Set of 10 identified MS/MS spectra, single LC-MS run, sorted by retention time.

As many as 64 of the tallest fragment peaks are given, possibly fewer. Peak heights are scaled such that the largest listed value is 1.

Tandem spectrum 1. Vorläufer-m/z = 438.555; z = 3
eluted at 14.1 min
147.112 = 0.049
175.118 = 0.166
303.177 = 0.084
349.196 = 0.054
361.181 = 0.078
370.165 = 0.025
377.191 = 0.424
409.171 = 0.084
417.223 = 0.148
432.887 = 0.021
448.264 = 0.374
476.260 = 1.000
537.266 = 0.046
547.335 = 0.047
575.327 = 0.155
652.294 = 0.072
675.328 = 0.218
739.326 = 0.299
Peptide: RGYVVSDKM[Oxidation]DK
Posterior probability: 0.99
Modified residues: oxidation on M9
Cleavages seen: 7 of 10
Stretches of unproven order: R1-Y3, M9-D10
Identified fragments: 147.11 -> y1; 349.20 -> a3; 370.17 -> y6^2+; 377.19 -> b3; 409.17 -> y3; 417.22 -> parent-CH4SO^3+; 448.26 -> a4; 476.26 -> b4; 537.27 -> y4; 547.34 -> a5; 575.33 -> b5; 652.29 -> y5; 675.33 -> y6-CH4SO; 739.33 -> y6

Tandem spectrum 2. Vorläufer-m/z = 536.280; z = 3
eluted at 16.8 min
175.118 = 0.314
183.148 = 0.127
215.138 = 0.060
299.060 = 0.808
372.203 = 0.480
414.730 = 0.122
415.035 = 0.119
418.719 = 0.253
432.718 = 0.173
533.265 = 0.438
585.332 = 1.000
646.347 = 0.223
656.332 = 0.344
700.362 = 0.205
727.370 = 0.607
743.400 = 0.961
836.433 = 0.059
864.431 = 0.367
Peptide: LRAEGEAHPIEATGR
Posterior probability: 0.90
Modified residues: none
Cleavages seen: 6 of 14
Stretches of unproven order: L1-E6, E11-G14
Identified fragments: 175.12 -> y1; 372.20 -> y7^2+; 432.72 -> b8^2+; 533.27 -> y5; 646.35 -> y6; 656.33 -> b6; 727.37 -> b7; 743.40 -> y7; 836.43 -> a8; 864.43 -> b8

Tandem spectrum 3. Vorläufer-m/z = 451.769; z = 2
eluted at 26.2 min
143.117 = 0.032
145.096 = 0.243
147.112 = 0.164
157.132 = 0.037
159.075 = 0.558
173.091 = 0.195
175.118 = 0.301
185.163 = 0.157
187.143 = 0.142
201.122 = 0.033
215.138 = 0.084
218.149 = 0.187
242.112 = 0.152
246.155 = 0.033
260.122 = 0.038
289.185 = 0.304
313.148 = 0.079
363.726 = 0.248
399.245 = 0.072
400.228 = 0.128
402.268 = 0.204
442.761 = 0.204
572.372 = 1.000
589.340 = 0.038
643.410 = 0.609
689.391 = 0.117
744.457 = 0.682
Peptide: SATAGLIAAK
Posterior probability: 0.99
Modified residues: none
Cleavages seen: 7 of 9
Stretches of unproven order: S1-A2, G5-L6
Identified fragments: 145.10 -> int(AT-CO); 147.11 -> y1; 159.08 -> b2; 173.09 -> int(AT); 201.12 -> y2-NH3; 218.15 -> y2; 242.11 -> b3-H2O; 260.12 -> b3; 289.19 -> y3; 313.15 -> b4-H2O; 363.73 -> y8-H2O^2+; 399.25 -> y9-H2O^2+; 402.27 -> y4; 442.76 -> parent-H2O^2+; 572.37 -> y6; 643.41 -> y7; 744.46 -> y8

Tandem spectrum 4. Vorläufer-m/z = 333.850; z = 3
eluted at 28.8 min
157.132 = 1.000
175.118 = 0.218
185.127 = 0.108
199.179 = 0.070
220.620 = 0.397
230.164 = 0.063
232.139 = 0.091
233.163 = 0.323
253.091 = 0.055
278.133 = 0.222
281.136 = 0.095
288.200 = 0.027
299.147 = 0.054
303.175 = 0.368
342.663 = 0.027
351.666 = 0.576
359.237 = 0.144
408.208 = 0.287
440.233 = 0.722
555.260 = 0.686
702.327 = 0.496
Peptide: AILFDHAGR
Posterior probability: 0.99
Modified residues: none
Cleavages seen: 7 of 8
Stretches of unproven order: A1-I2
Identified fragments: 157.13 -> a2; 175.12 -> y1; 185.13 -> b2; 220.62 -> y4^2+; 232.14 -> y2; 253.09 -> int(DH); 278.13 -> y5^2+; 303.18 -> y3; 342.66 -> y6-H2O^2+; 351.67 -> y6^2+; 408.21 -> y7^2+; 440.23 -> y4; 555.26 -> y5; 702.33 -> y6

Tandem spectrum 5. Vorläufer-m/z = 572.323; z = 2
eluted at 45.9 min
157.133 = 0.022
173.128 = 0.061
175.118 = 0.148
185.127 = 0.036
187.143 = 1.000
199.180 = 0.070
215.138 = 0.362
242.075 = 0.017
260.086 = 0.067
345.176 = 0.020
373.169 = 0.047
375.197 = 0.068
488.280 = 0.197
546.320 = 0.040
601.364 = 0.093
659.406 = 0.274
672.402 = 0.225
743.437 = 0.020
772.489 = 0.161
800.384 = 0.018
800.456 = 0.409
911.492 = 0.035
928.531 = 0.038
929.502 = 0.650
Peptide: TIEGAAILAER
Posterior probability: 0.99
Modified residues: none
Cleavages seen: 8 of 10
Stretches of unproven order: T1-I2, A9-E10
Identified fragments: 157.13 -> int(AI-CO); 175.12 -> y1; 185.13 -> int(AI); 187.14 -> a2; 215.14 -> b2; 375.20 -> y3; 488.28 -> y4; 601.36 -> y5; 672.40 -> y6; 743.44 -> y7; 800.46 -> y8; 911.49 -> y9-H2O; 929.50 -> y9

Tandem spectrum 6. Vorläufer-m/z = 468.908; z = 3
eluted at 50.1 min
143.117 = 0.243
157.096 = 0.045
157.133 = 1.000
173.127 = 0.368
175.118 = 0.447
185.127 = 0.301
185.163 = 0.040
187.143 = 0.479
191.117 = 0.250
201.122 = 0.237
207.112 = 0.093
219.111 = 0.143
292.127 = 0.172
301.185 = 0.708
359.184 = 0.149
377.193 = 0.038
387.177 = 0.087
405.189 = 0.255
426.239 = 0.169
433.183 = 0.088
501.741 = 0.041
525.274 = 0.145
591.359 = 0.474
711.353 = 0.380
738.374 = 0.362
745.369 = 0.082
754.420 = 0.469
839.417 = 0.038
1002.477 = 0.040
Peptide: ALFAYQWSHPGK
Posterior probability: 0.99
Modified residues: none
Cleavages seen: 6 of 11
Stretches of unproven order: A1-L2, F3-A4, S8-H9, P10-K12
Identified fragments: 157.13 -> a2; 185.13 -> b2; 301.19 -> y3; 501.74 -> y8^2+; 525.27 -> y5; 711.35 -> y6; 839.42 -> y7; 1002.48 -> y8

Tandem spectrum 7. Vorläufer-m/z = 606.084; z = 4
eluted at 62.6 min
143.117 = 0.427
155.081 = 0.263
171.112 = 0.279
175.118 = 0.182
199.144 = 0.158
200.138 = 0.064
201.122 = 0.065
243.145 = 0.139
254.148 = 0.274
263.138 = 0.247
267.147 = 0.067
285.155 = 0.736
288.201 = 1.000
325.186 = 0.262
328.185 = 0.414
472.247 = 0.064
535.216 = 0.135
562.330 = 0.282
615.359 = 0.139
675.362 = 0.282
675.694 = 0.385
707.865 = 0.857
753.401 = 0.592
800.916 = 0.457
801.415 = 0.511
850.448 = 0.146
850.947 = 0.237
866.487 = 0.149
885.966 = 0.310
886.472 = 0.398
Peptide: GLNLPGVAVSVPALSEKDRDDLR
Posterior probability: 0.90
Modified residues: none
Cleavages seen: 9 of 22
Stretches of unproven order: G1-L2, P5-V7, S10-V11, P12-D21
Identified fragments: 143.12 -> a2; 155.08 -> int(PG); 171.11 -> b2; 175.12 -> y1; 201.12 -> int(LS); 254.15 -> int(PGV); 267.15 -> b3-H2O; 285.16 -> b3; 288.20 -> y2; 325.19 -> int(NLP); 472.25 -> y12^3+; 675.36 -> y19^3+; 675.69 -> y19^3+ iso1; 707.87 -> y12^2+; 800.92 -> y14^2+; 801.42 -> y14^2+ iso1; 850.45 -> y15^2+; 850.95 -> y15^2+ iso1; 885.97 -> y16^2+; 886.47 -> y16^2+ iso1

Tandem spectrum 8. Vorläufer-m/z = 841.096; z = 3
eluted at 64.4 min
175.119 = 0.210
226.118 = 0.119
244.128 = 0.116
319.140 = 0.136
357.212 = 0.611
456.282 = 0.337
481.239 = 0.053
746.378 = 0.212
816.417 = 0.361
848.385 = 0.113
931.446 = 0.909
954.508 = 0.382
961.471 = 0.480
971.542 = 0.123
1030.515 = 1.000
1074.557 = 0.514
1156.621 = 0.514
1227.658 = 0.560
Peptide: EAVHPEANIIFGNVVDGALGDEVR
Posterior probability: 0.90
Modified residues: none
Cleavages seen: 7 of 23
Stretches of unproven order: E1-N8, F11-V14, G17-V23
Identified fragments: 175.12 -> y1; 319.14 -> int(FGN); 481.24 -> b9^2+; 746.38 -> b14^2+; 816.42 -> y8; 848.39 -> b8; 931.45 -> y9; 961.47 -> b9; 1030.52 -> y10; 1074.56 -> b10

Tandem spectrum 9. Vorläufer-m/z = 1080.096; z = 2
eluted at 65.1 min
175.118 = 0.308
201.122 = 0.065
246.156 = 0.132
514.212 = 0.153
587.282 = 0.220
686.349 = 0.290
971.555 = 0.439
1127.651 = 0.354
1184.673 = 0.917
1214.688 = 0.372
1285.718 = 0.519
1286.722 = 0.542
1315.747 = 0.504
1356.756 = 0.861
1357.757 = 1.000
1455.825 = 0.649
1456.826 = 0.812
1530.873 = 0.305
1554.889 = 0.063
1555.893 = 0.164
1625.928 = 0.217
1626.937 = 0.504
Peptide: FGETVAVVATGGVGTNIVQIAR
Posterior probability: 0.90
Modified residues: none
Cleavages seen: 10 of 21
Stretches of unproven order: F1-V5, G12-V13, G14-I20
Identified fragments: 175.12 -> y1; 201.12 -> int(TV); 246.16 -> y2; 587.28 -> b6-H2O; 686.35 -> b7-H2O; 971.56 -> y9; 1127.65 -> y11; 1184.67 -> y12; 1285.72 -> y13; 1286.72 -> y13 iso1; 1356.76 -> y14; 1357.76 -> y14 iso1; 1455.83 -> y15; 1456.83 -> y15 iso1; 1554.89 -> y16; 1625.93 -> y17

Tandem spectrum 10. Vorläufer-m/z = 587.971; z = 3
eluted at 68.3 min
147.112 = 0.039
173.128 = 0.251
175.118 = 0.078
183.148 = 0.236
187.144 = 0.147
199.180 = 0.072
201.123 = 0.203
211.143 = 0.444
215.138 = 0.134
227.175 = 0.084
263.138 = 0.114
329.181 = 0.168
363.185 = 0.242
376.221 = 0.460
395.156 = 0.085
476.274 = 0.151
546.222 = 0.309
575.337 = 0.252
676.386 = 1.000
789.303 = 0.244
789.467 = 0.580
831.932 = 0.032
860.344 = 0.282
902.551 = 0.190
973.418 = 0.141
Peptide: M[Oxidation]PSDVQDALITVLSEK
Posterior probability: 0.99
Modified residues: oxidation on M1
Cleavages seen: 9 of 15
Stretches of unproven order: M1-V5, Q6-D7, S14-E15
Identified fragments: 147.11 -> y1; 173.13 -> int(TV-CO); 187.14 -> int(IT-CO); 199.18 -> int(LI-CO); 201.12 -> int(TV); 215.14 -> int(IT); 227.18 -> int(LI); 363.19 -> y3; 476.27 -> y4; 546.22 -> b5; 575.34 -> y5; 676.39 -> y6; 789.30 -> b7; 789.47 -> y7; 860.34 -> b8; 902.55 -> y8; 973.42 -> b9

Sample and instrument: Peptides were generated by digestion with trypsin. MS instrument: Q Exactive.